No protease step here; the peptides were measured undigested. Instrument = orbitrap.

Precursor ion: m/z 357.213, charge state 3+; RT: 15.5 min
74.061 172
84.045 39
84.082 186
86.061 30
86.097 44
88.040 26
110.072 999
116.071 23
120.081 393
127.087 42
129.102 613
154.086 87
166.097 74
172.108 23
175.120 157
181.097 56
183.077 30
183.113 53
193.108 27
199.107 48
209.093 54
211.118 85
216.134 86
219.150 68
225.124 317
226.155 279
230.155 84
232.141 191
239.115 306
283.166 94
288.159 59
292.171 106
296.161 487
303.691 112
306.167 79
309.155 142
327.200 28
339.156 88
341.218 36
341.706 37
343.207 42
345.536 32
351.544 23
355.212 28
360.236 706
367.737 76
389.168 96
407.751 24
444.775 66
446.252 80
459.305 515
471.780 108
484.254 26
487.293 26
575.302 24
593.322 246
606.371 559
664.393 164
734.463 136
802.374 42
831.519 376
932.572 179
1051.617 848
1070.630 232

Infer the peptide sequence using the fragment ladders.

The uncharged mass of the precursor at m/z 357.213 (3+) is 1068.617 Da.

With water plus a proton (19.018) as the starting point, the y ladder from the C-terminus reads:
y1 175.120: +156.102 = R
y2 232.141: +57.021 = G
y3 360.236: +128.095 = K
y4 459.305: +99.069 = V
y5 606.371: +147.066 = F
y6 734.463: +128.092 = K
y7 831.519: +97.056 = P
y8 932.572: +101.053 = T
How far from the last y ion to MH+? 137.05 = H

The match is the peptide HTPKFVKGR. Its calculated mass is 1068.619 Da.

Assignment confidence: firm
Assigned peaks:
Imm-H 110.07
y3 360.24
y5 606.37
y4 459.31
Imm-F 120.08
y7 831.52
b2 239.12
int. PK 226.16
b5-H2O 593.32
y2 232.14
Imm-K-NH3 84.08
y8 932.57
Imm-T 74.06
y1 175.12
y6 734.46
y5²⁺ 303.69
a2 211.12
y4²⁺ 230.16
b4-H2O 446.25
b5²⁺ 306.17
y6²⁺ 367.74
int. TP-H2O 181.10
int. TP 199.11
y3-NH3 343.21
int. TPK 327.20
y7-NH3²⁺ 407.75
y3-NH3²⁺ 172.11
precursor-NH3³⁺ 351.54